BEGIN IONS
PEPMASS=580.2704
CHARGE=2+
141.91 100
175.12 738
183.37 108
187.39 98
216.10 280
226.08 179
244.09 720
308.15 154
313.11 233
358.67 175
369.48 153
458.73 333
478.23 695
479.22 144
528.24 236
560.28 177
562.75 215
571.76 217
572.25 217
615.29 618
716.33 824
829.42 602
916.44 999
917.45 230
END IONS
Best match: NESLTHSTDR - 99%
Mods: none; Formula: C45H74N16O20; Error: -0.2 ppm; Explained intensity: 83%; Backbone bonds with an ion: 6 of 9; Protein: Palladin (PALLD, Q8WX93); Measured neutral mass: 1158.526 Da
Marked peaks: 175.12 = y1, 478.23 = y4, 615.29 = y5, 308.15 = y5^2, 716.33 = y6, 358.67 = y6^2, 829.42 = y7, 916.44 = y8, 458.73 = y8^2, 244.09 = b2, 226.08 = b2-H2O, 313.11 = b3-H2O, 528.24 = b5-NH3, 216.10 = a2, 571.76 = p-NH3^2

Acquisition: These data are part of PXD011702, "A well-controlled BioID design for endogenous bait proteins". Sample origin: Homo sapiens. The sample: strain: HCT116; material: cells; treatment: doxorubicin and biotin; dose: doxorubicin 1 µM; biotin 50 µM; time: 24 h; medium: McCoy's 5A with dialyzed FBS; extract: streptavidin enrichment of biotinylated proteins. The protease used was trypsin. The instrument in this experiment was Q Exactive. The peak lists were processed by MaxQuant, which moves fragments of known charge to their 1+ m/z.